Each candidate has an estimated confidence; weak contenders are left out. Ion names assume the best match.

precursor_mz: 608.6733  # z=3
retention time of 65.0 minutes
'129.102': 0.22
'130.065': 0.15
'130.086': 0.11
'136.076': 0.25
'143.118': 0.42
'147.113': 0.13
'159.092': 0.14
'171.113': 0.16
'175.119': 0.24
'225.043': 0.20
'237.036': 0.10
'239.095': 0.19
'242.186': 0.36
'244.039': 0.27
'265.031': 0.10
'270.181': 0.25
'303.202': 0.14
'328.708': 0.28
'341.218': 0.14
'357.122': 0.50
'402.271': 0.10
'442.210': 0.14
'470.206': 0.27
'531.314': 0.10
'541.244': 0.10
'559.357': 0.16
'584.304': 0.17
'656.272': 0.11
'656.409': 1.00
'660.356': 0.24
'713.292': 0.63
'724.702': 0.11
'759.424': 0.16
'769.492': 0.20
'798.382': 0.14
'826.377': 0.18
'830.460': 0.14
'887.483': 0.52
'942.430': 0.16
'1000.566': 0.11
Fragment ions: 143.118 -> a1, 159.092 -> immonium W, 171.113 -> b1, 175.119 -> y1, 242.186 -> a2, 270.181 -> b2, 328.708 -> y6^2, 341.218 -> b3, 559.357 -> y5, 584.304 -> b5, 656.409 -> y6, 769.492 -> y7, 942.430 -> b8
Top candidate: (+57.02)-IVAQDWDGIIPSLLAR
Estimated confidence: fairly high
Mods: carbamidomethylation on the N-terminus
Elemental formula: C83H134N22O24
Calculated monoisotopic mass: 1822.9941 Da
Precursor mass error: +2.2 ppm
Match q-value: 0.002
From protein: Arginine/ornithine periplasmic binding protein-dependent transporter (aotJ, B6EH61)
Residues: 68-83
Species: Aliivibrio salmonicida
Observed mass: 1822.998 Da
Residues the ladder does not order: Q4-D5, W6-G8, S12-A15

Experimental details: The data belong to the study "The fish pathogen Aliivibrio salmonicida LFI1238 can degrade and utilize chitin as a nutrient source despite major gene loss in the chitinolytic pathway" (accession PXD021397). Organism: Aliivibrio salmonicida LFI1238. Experimental condition: strain: LFI1238; medium: minimal medium with 1% beta-chitin as sole carbon source; time: mid-exponential phase. The digestion used trypsin. The spectra come from Q Exactive, and fragmentation was by HCD.